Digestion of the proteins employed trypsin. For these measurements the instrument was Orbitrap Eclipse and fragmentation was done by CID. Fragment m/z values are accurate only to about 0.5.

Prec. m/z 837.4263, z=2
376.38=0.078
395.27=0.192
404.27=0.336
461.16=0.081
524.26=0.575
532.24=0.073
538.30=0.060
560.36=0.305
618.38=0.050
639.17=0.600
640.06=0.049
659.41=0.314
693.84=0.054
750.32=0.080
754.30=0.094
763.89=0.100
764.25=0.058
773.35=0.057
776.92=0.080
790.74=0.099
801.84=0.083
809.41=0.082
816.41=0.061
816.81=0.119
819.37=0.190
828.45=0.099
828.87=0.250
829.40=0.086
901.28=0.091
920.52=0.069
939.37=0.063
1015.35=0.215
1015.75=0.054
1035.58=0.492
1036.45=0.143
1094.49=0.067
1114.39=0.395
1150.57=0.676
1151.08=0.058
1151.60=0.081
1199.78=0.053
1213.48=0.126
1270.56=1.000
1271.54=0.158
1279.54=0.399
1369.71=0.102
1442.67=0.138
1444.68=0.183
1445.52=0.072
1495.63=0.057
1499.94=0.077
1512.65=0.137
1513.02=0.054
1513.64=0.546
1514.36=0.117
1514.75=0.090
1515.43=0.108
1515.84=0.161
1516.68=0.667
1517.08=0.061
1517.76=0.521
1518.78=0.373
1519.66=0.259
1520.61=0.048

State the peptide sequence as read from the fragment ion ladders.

A precursor at m/z 837.4263 with charge 2+ means a neutral mass of 1672.838 Da.

y-ion series, C-terminus onward, starting at 19.018 (water plus a proton):
y? 395.27: +376.25 = an unread stretch
y? 524.26: +128.99 = E
y? 639.17: +114.91 = D
y? 754.30: +115.13 = D
y? 901.28: +146.98 = F
y? 1015.35: +114.07 = N
y? 1114.39: +99.04 = V
y? 1213.48: +99.09 = V
y? 1270.56: +57.08 = G
Taking the last y ion from MH+ leaves 403.29 = V with the terminal +304.21

b ladder as read from the N-terminus, with a proton (1.007) as the base:
b1 404.27: +403.26 = V with the terminal +304.21
b2 461.16: +56.89 = G
b3 560.36: +99.20 = V
b4 659.41: +99.05 = V
b5 773.35: +113.94 = N
b6 920.52: +147.17 = F
b7 1035.58: +115.06 = D
b8 1150.57: +114.99 = D
b9 1279.54: +128.97 = E
b10 1442.67: +163.13 = Y
Subtract the last b ion from the whole peptide (MH+, less water): 213.16 = possibly G + R, or N + V

Result: [TMTpro]-VGVVNFDDEY(213.16 Da), incomplete where a mass is shown.

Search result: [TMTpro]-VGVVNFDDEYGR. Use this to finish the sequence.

- GR: calculated 213.123, observed 213.16
Calculated mass 1672.838 Da; observed 1672.838 Da.

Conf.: confident
Labelled peaks: 376.38: a1, 395.27: y3, 404.27: b1, 461.16: b2, 524.26: y4, 532.24: a3, 560.36: b3, 639.17: y5, 640.06: y5 iso1, 659.41: b4, 754.30: y6, 773.35: b5, 828.45: p-H2O 2+, 901.28: y7, 920.52: b6, 1015.35: y8, 1035.58: b7, 1036.45: b7 iso1, 1114.39: y9, 1150.57: b8, 1213.48: y10, 1270.56: y11, 1271.54: y11 iso1, 1279.54: b9, 1442.67: b10